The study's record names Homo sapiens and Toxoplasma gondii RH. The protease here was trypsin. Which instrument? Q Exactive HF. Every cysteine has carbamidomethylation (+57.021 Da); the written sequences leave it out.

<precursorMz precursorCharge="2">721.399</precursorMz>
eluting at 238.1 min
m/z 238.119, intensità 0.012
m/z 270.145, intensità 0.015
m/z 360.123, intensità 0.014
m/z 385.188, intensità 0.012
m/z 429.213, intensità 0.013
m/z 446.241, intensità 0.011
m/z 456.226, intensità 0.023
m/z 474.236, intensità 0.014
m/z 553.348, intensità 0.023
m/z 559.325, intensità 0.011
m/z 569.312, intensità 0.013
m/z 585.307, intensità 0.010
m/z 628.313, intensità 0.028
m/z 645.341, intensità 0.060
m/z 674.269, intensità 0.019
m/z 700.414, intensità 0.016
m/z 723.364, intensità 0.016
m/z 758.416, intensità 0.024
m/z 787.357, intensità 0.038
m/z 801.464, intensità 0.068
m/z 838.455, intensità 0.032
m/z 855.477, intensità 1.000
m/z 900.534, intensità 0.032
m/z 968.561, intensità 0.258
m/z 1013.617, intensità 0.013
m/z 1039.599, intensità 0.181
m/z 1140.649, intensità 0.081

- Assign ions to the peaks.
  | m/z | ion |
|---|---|
| 270.15 | int. PTA |
| 385.19 | b4-H2O |
| 446.24 | a5 |
| 456.23 | b5-H2O |
| 474.24 | b5 |
| 569.31 | b6-H2O |
| 628.31 | y5-NH3 |
| 645.34 | y5 |
| 838.46 | y7-NH3 |
| 855.48 | y7 |
| 968.56 | y8 |
| 1039.60 | y9 |
| 1140.65 | y10 |

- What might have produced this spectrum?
  FGPTALPLPMLER (confidence 99%)

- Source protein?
  FAD Malate-dehydrogenase (MDH-FAD) (BN1205_082260, B9QDS4, Toxoplasma gondii), residues 386 to 398.

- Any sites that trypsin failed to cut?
  It has none.

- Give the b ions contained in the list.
  b5.

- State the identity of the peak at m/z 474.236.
  Peak at m/z 474.236, assigned b5: the first 5 residues (FGPTA), charge 1+.